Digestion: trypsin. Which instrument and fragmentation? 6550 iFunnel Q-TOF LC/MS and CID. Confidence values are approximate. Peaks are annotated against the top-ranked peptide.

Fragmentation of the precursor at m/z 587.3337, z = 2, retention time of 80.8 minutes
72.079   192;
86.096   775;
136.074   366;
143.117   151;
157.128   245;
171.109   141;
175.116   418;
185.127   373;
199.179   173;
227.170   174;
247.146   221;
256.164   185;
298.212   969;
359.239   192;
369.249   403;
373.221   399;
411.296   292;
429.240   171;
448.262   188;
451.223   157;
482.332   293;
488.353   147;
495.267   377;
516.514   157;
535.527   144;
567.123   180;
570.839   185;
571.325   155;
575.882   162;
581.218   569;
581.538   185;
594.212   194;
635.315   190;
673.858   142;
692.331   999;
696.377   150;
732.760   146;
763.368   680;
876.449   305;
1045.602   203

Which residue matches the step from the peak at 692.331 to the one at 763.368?
Gap 71.037: alanine (A), residue mass 71.037.

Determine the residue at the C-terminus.
R (arginine).

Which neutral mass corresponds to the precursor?
1172.653 Da = 2 × (m/z − 1.00728).

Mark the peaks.
86.096 imm(L/I), 175.116 y1, 185.127 b2, 298.212 b3, 369.249 internal-ALLA, 373.221 y3, 411.296 b4, 482.332 b5, 495.267 y9 2+, 635.315 y5, 692.331 y6, 763.368 y7, 876.449 y8

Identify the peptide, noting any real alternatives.
LALLAGFDPTR
Certainty: 0.99

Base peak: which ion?
The ion at m/z 692.331 is y6, corresponding to the last 6 residues (GFDPTR), charge 1+.

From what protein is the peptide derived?
diaminopimelate decarboxylase (L484_008751, W9RRC0, Morus notabilis), residues 152 to 162.

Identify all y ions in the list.
y1, y3, y5, y6, y7, y8 and y9.

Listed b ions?
b2, b3, b4 and b5.